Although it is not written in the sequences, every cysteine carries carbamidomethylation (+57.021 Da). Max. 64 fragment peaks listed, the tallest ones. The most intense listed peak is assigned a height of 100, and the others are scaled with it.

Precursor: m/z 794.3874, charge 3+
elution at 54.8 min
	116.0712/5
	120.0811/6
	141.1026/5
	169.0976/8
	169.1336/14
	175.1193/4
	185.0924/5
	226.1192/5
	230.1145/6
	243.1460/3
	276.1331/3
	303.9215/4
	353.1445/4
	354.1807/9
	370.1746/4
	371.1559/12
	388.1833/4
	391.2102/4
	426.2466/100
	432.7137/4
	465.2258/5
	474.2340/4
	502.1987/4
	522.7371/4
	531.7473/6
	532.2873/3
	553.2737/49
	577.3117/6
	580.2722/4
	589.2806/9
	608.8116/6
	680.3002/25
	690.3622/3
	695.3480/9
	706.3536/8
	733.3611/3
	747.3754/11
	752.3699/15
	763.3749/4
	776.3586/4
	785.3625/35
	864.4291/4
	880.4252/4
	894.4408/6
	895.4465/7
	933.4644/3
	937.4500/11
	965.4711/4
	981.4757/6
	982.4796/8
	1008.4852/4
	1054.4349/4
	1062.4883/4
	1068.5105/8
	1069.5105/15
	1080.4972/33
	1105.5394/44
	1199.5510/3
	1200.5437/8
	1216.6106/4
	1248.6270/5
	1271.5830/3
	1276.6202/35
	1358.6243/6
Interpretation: HGPVSVEGTTDPVPAGQGPGDPGPR
Assignment confidence: confident
Modified residues: none | Theoretical neutral mass: 2380.1408 Da | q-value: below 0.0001 | Observed mass: 2380.140 Da | Order not fixed by the main ion series: H1-V4, S5-V6, P19-D21, P22-P24
Annotated peaks:
- 175.1193: y_1
- 426.2466: y_4
- 695.3480: y_7
- 752.3699: y_8
- 880.4252: y_9
- 937.4500: y_10
- 1008.4852: y_11
- 1105.5394: y_12
- 553.2737: y_12^2
- 391.2102: b_4
- 577.3117: b_6
- 706.3536: b_7
- 763.3749: b_8
- 864.4291: b_9
- 432.7137: b_9^2
- 965.4711: b_10
- 1080.4972: b_11
- 589.2806: b_12^2
- 1276.6202: b_13
- 474.2340: b_10-H2O^2
- 1062.4883: b_11-H2O
- 531.7473: b_11-H2O^2
- 1248.6270: a_13
- 141.1026: internal PA-CO
- 169.0976: internal PA
- 226.1192: internal PAG
- 354.1807: internal PAGQ
Probably co-isolated: QTSAMSSFGGTGGGSVR, 2+, precursor 793.87. Ions: b_2 230.1145, b_4 388.1833, y_6 532.2873, y_9 747.3754, y_10 894.4408, y_11 981.4757, y_12 1068.5105, y_13 1199.5510

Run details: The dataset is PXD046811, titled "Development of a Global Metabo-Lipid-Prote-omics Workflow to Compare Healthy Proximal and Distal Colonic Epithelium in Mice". Sample source (organism): Mus musculus. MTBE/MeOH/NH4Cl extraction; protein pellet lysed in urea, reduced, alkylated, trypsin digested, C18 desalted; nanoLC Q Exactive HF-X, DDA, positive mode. Sample details: genotype: wild type; health: healthy. Proteolysis: trypsin. Precursors were fragmented using HCD; instrument: Q Exactive HF-X.